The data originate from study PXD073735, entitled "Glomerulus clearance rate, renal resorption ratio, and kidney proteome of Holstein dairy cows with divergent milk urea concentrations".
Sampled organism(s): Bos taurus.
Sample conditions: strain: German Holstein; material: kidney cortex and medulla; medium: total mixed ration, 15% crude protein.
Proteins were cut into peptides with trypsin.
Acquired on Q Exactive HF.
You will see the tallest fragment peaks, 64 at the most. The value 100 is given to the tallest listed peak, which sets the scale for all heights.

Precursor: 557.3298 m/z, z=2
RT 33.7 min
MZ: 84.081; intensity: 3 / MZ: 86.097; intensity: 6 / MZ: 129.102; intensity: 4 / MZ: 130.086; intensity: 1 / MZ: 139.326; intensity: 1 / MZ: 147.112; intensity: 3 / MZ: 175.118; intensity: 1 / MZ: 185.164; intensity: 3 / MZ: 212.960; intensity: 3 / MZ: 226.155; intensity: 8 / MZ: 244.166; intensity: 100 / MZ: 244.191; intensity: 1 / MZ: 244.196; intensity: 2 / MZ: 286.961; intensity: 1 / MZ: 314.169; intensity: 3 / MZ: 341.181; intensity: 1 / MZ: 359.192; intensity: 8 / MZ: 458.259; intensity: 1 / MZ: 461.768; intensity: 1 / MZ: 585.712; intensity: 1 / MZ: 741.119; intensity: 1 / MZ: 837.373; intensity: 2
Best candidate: EKTVVALEPK, 90%
Modifications: none
Elemental formula: C50H88N12O16
Theoretical neutral mass: 1112.6441 Da
Precursor error: +0.8 ppm
Matched intensity: 89%
Bond coverage: 4 of 9
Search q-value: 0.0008
Protein match: Calcium-transporting ATPase (ATP2C2, A0ABI0NIV2)
Species: Bos taurus
Residues whose order the peaks leave open: E1-T3, V5-E8
Fragment ions: K-NH3 immonium = 84.081; L/I immonium = 86.097; y1-H2O = 129.102; y1-NH3 = 130.086; y1 = 147.112; y2-H2O = 226.155; y2 = 244.166; int. ALE = 314.169; b3-H2O = 341.181; b3 = 359.192; b4 = 458.259